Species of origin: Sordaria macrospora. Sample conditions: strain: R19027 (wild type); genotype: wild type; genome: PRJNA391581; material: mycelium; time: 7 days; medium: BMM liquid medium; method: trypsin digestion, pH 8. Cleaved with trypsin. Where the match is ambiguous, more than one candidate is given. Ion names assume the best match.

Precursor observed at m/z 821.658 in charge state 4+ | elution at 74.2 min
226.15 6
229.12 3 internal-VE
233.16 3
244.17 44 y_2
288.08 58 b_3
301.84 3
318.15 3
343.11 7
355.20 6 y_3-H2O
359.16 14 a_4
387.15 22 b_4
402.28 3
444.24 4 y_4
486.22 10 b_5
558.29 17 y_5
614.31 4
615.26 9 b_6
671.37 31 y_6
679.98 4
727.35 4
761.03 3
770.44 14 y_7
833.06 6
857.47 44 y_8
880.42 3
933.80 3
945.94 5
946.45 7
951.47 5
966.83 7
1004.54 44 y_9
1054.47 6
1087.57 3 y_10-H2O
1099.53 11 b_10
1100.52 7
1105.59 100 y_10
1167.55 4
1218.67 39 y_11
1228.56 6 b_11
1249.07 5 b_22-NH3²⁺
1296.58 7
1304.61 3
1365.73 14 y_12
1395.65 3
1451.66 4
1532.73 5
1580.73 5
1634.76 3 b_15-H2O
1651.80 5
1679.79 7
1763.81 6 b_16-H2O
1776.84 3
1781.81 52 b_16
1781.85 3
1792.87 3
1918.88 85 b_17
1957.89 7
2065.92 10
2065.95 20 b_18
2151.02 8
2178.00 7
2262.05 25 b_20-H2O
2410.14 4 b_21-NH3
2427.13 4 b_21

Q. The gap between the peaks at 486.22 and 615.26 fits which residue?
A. Spacing 129.04 -> glutamate (E), residue mass 129.04.

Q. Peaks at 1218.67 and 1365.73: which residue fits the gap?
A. A gap of 147.06 fits phenylalanine (F), residue mass 147.07.

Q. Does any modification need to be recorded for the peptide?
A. Nope.

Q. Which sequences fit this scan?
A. DGDVVELKQDEHSSLEHFITFSVINAEPK
Reliability: firm
Could also be: none